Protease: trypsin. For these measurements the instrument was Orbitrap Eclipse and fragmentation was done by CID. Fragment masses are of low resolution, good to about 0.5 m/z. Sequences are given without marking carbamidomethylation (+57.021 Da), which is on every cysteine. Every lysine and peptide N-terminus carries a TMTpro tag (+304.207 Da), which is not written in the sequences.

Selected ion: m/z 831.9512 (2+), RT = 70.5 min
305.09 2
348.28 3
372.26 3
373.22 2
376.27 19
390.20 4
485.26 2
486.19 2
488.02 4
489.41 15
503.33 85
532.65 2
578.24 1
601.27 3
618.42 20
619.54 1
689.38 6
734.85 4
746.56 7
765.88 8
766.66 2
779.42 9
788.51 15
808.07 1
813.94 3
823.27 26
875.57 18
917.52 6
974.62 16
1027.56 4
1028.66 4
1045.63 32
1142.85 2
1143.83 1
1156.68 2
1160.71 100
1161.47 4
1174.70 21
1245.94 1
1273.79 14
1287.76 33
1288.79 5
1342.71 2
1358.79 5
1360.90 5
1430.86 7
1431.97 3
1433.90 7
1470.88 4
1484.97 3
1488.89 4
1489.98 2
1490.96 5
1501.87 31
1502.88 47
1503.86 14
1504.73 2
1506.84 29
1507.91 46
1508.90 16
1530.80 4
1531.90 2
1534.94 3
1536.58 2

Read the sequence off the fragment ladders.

The precursor at m/z 831.9512, charge 2+, has a neutral mass of 1661.888 Da.

The y series is read from the C-terminus and starts from water plus a proton (19.018):
y? 390.20: +371.18 = a stretch of undetermined residues
y? 503.33: +113.13 = L/I
y? 689.38: +186.05 = a gap that may be W, or A + D, or E + G, or S + V (this step gives no order)
y? 788.51: +99.13 = V
y? 917.52: +129.01 = E
y? 1045.63: +128.11 = Q
y? 1174.70: +129.07 = E
y? 1287.76: +113.06 = L/I
MH+ exceeds the last y ion by 375.14, corresponding to A with the terminal +304.21

b-ion series, N-terminus onward, starting at 1.007 (a proton):
b1 376.27: +375.26 = A with the terminal +304.21
b2 489.41: +113.14 = L/I
b4 746.56: +257.15 = a gap that may be A + W, or C(+57.02) + P, or E + Q, or R + T (this step gives no order)
b5 875.57: +129.01 = E
b6 974.62: +99.05 = V
b? 1160.71: +186.09 = a gap that may be W, or A + D, or E + G, or S + V (this step gives no order)
b? 1273.79: +113.08 = L/I
b? 1360.90: +87.11 = S
b? 1488.89: +127.99 = Q
Remainder from the last b ion to MH+ minus water: 155.99 = R

Together the steps give ALEQEV[186.09 Da]LSQR, with each open stretch written as its mass. Any L could be I.

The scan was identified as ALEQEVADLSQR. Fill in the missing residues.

186.09 Da is AD, whose residues add up to 186.064.
The whole peptide comes to 1661.891 Da, against 1661.888 measured.

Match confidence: almost certain, 99%
Marked peaks: a1 at 348.28, y3-H2O at 372.26, b1 at 376.27, y3 at 390.20, b2 at 489.41, y4 at 503.33, y5 or b3 at 618.42, y6 at 689.38, b4 at 746.56, y7 at 788.51, prec-H2O(2+) at 823.27, b5 at 875.57, y8 at 917.52, b6 at 974.62, y9 at 1045.63, y10-H2O at 1156.68, b8 at 1160.71, y10 at 1174.70, b9 at 1273.79, y11 at 1287.76, y11 13C at 1288.79, b10 at 1360.90, b11-H2O at 1470.88, b11 at 1488.89, b11 13C at 1489.98